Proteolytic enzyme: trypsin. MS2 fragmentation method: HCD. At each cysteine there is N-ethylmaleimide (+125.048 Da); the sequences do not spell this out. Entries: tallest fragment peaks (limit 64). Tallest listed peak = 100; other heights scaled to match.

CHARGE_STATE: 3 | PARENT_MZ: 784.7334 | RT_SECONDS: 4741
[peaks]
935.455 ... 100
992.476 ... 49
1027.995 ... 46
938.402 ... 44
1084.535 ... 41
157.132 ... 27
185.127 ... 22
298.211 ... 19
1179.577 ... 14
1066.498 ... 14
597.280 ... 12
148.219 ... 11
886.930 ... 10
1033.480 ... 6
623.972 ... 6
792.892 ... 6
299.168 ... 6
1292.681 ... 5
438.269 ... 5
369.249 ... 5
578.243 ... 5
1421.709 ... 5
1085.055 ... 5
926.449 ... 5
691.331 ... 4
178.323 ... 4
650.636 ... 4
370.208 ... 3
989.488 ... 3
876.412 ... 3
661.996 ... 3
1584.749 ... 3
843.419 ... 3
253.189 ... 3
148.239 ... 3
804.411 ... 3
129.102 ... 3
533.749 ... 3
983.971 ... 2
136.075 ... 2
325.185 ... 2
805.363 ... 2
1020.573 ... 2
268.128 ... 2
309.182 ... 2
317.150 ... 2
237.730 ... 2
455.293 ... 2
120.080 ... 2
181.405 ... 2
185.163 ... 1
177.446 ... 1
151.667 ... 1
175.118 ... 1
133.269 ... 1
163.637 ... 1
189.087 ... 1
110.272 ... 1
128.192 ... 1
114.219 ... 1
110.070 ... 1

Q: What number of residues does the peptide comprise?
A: 21 residues.

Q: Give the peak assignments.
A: y1+ at 175.118, y5+ at 597.280, y8+ at 938.402, y9+ at 1066.498, y9++ at 533.749, y10+ at 1179.577, y12+ at 1421.709, y13++ at 792.892, y14++ at 843.419, y15++ at 886.930, y16++ at 935.455, y17++ at 992.476, y18++ at 1027.995, y19++ at 1084.535, b2+ at 185.127, b3+ at 298.211, b4+ at 369.249, y16-H2O++ at 926.449, y17-NH3++ at 983.971, a2+ at 157.132, internal ST at 189.087, internal LAN at 299.168, internal PSTYE at 578.243, internal PSTYEI at 691.331, F immonium at 120.080, Y immonium at 136.075

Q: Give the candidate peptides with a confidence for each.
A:
- AILANPSTYEILKPEDFGMSR | very high

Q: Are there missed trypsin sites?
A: No site was missed.